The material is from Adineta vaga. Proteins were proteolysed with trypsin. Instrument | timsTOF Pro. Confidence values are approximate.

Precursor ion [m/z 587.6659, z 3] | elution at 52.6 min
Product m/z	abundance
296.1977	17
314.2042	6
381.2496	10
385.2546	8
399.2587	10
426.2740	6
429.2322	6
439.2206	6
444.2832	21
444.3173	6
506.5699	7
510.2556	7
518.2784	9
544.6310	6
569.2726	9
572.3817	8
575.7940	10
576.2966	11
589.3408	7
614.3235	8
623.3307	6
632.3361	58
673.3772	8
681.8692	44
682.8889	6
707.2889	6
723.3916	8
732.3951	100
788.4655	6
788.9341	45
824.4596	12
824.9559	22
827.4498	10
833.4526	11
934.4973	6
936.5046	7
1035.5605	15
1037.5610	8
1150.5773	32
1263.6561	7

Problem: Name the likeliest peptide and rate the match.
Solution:
- LAITVLDTTTC(cam)KPLSK, near certain, 99%

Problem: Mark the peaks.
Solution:
y4 444.2832
y5 572.3817
y6 732.3951
y7 833.4526
y8 934.4973
y9 1035.5605
y9(2+) 518.2784
y10 1150.5773
y10(2+) 575.7940
y11 1263.6561
y11(2+) 632.3361
y12(2+) 681.8692
y14(2+) 788.9341
y15(2+) 824.4596
b4 399.2587
y4-H2O 426.2740
y11-H2O(2+) 623.3307
y13-H2O(2+) 723.3916
b4-H2O 381.2496
internal TVLD 429.2322
y10(2+) M+1 576.2966
y15(2+) M+1 824.9559

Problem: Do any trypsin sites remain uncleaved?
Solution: Zero.

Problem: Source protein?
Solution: Intradiol ring-cleavage dioxygenases domain-containing protein (EDS130_LOCUS20868, A0A814QC81, Adineta ricciae), residues 65 to 80; number of other genes with the same peptide: 3.

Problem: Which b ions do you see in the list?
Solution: b4.

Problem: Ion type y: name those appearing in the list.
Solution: y4, y5, y6, y7, y8, y9, y10, y11, y12, y14 and y15.